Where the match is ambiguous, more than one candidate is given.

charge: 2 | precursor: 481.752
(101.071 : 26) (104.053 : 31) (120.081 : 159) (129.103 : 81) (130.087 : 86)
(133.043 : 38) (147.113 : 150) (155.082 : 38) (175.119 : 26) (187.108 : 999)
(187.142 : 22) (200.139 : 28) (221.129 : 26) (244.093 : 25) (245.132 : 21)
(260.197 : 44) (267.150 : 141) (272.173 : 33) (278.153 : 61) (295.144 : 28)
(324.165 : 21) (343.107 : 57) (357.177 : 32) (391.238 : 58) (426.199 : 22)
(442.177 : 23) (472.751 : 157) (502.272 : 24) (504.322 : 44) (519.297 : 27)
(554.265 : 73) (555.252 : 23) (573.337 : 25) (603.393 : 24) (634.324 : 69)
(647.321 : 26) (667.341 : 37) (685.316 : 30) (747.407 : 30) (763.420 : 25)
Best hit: QSLDQLMK (prob. 99%)
Mods: none | Molecular formula: C40H71N11O14S | Theoretical neutral mass: 961.4903 Da | Explained intensity: 31% | Taxon: Homo sapiens | Residues whose order the peaks leave open: Q1-S2
Ions assigned: 101.071 = a1, 104.053 = imm M, 129.103 = y1-H2O, 130.087 = y1-NH3, 147.113 = y1, 278.153 = y2, 357.177 = int LDQ, 391.238 = y3, 426.199 = b4-H2O, 472.751 = p-H2O++, 502.272 = y4-NH3, 519.297 = y4, 634.324 = y5, 667.341 = b6-H2O, 747.407 = y6

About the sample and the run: Sample from Homo sapiens. Conditions of this sample: material: colorectal tissue, microdissected cells (FFPE); clinical group: adenoma. Protease: trypsin. MS2 fragmentation method: HCD.